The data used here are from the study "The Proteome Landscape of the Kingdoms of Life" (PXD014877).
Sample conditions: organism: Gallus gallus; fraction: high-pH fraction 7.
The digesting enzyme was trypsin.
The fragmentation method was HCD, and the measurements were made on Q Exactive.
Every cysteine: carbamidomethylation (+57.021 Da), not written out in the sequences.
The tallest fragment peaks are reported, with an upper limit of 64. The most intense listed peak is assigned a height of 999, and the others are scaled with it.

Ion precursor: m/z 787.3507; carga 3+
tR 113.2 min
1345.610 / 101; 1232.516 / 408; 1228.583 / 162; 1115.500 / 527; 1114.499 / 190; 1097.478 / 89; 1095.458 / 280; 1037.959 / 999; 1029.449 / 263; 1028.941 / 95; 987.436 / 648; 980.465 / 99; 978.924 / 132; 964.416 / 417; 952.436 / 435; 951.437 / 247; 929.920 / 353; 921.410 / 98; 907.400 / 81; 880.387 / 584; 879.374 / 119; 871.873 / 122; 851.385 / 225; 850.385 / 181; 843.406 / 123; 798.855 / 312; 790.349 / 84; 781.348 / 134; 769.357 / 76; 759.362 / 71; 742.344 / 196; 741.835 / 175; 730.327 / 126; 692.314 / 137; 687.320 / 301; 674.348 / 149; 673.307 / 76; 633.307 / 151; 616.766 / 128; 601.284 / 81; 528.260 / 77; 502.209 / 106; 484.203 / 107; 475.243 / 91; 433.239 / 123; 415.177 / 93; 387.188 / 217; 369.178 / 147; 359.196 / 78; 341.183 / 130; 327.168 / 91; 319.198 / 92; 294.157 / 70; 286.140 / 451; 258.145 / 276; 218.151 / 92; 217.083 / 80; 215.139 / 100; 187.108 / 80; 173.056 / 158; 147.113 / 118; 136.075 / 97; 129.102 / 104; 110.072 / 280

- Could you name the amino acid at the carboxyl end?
  Lysine (K)

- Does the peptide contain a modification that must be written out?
  The answer is no.

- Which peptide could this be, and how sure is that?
  DGLTDVYNHIHMGNCAENTAK
Confidence: high

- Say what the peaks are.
  110.072 H immonium; 129.102 y1-H2O; 136.075 Y immonium; 147.113 y1; 173.056 b2; 215.139 int LT; 217.083 int TD; 218.151 y2; 258.145 a3; 286.140 b3; 319.198 y3; 359.196 a4; 369.178 b4-H2O; 387.188 b4; 415.177 int YNH; 433.239 y4; 484.203 b5-H2O; 528.260 int YNHI; 601.284 b6; 616.766 y11++; 673.307 y12++; 741.835 y13++; 781.348 prec-H2O+++; 790.349 y14-NH3++; 798.855 y14++; 871.873 y15-NH3++; 880.387 y15++; 907.400 y8; 921.410 y16-NH3++; 929.920 y16++; 964.416 y9; 978.924 y17-NH3++; 987.436 y17++; 1029.449 y18-NH3++; 1037.959 y18++; 1095.458 y10; 1114.499 y20-NH3++; 1232.516 y11; 1345.610 y12

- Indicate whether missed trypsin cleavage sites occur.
  None.